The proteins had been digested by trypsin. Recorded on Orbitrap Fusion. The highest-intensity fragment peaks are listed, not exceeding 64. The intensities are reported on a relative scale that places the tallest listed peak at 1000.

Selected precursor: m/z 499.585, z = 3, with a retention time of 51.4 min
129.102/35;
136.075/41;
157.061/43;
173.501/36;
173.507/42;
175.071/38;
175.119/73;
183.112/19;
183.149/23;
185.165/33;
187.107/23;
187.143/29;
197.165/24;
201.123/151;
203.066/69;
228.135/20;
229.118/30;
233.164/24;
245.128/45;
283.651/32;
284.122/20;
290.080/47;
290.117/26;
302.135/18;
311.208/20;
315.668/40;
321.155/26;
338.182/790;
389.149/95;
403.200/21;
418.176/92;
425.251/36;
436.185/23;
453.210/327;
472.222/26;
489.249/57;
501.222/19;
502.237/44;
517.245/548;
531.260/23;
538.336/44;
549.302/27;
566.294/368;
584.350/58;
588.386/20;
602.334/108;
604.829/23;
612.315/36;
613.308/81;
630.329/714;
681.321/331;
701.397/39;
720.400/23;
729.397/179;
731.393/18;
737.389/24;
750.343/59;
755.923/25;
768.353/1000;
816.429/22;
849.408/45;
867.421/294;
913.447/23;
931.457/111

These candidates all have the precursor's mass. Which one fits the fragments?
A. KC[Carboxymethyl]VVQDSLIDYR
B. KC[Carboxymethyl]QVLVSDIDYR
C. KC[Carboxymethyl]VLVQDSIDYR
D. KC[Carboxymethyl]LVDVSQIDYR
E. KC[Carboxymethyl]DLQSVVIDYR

It's B: KC[Carboxymethyl]QVLVSDIDYR. The number of matched b and y ions is 7 for A, 16 for B, 9 for C, 8 for D and 7 for E.

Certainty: very strong, 99%
Identified fragments: y1 at 175.119; y2 at 338.182; y3 at 453.210; y4 at 566.294; y4++ at 283.651; y5 at 681.321; y6 at 768.353; y7 at 867.421; b2 at 290.117; b3 at 418.176; b4 at 517.245; b5 at 630.329; b5++ at 315.668; b6 at 729.397; b7 at 816.429; b8 at 931.457; y2-NH3 at 321.155; y3-NH3 at 436.185; y6-H2O at 750.343; y7-H2O at 849.408; b5-H2O at 612.315; b5-NH3 at 613.308; b8-H2O at 913.447; a4 at 489.249; a5 at 602.334; a6 at 701.397; internal-SD-CO at 175.071; internal-VS at 187.107; internal-DI-CO at 201.123; internal-SD at 203.066; internal-QV at 228.135; internal-DI at 229.118; internal-VSD-H2O at 284.122; internal-C[Carboxymethyl]Q at 290.080; internal-VSD at 302.135; internal-C[Carboxymethyl]QV at 389.149; internal-C[Carboxymethyl]QVL at 502.237; Y immonium at 136.075